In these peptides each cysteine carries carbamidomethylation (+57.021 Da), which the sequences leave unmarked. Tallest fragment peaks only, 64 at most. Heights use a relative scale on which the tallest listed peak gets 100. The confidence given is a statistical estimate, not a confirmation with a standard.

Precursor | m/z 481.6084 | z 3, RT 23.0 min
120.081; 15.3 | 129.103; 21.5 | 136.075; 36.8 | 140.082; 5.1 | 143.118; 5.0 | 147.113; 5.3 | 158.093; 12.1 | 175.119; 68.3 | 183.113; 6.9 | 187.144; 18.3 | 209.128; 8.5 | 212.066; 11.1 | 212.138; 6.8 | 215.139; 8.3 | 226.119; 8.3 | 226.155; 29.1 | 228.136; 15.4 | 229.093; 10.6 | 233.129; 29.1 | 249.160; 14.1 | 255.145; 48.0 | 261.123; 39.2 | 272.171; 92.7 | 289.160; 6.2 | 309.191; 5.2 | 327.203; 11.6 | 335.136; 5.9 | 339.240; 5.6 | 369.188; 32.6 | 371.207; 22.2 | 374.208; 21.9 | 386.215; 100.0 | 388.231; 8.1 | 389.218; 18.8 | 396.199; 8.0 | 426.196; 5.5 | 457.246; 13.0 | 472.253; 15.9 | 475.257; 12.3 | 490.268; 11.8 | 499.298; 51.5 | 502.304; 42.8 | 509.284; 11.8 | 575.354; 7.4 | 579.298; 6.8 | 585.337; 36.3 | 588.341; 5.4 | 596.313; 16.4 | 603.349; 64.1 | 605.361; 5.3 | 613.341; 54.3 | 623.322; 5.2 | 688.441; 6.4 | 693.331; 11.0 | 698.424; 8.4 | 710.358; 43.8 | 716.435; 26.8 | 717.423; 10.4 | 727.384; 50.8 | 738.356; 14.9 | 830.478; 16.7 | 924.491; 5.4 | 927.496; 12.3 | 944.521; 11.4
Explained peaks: 136.08: imm(Y); 158.09: y(1)-NH3; 175.12: y(1); 187.14: internal-IT-CO; 209.13: b(2)-NH3; 215.14: internal-IT; 226.16: b(2); 228.14: internal-IN; 229.09: internal-NN; 233.13: internal-PY-CO; 255.15: y(2)-NH3; 261.12: internal-PY; 272.17: y(2); 369.19: y(3)-NH3; 371.21: b(3)-H2O; 374.21: internal-PYI; 386.22: y(3); 389.22: b(3); 475.26: internal-PYIT; 499.30: y(4); 502.30: b(4); 575.35: a(5); 585.34: b(5)-H2O; 588.34: internal-PYITI; 596.31: y(5)-NH3; 603.35: b(5); 613.34: y(5); 688.44: a(6); 698.42: b(6)-H2O; 710.36: y(6)-NH3; 716.44: b(6); 727.38: y(6); 830.48: b(7); 924.49: y(8)-NH3; 927.50: b(8)-NH3; 944.52: b(8)
Matches:
  KPYITINNLNPR 0.99
Calculated monoisotopic mass: 1441.8041 Da; Share of listed intensity explained: 81%; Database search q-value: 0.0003

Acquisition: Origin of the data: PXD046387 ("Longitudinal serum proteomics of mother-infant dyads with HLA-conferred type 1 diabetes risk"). This one is from Homo sapiens. Conditions of this sample: material: serum; clinical group: HLA-conferred type 1 diabetes risk; time: time of delivery. Digestion protease: trypsin. Note that the data were acquired on Q Exactive HF with HCD fragmentation.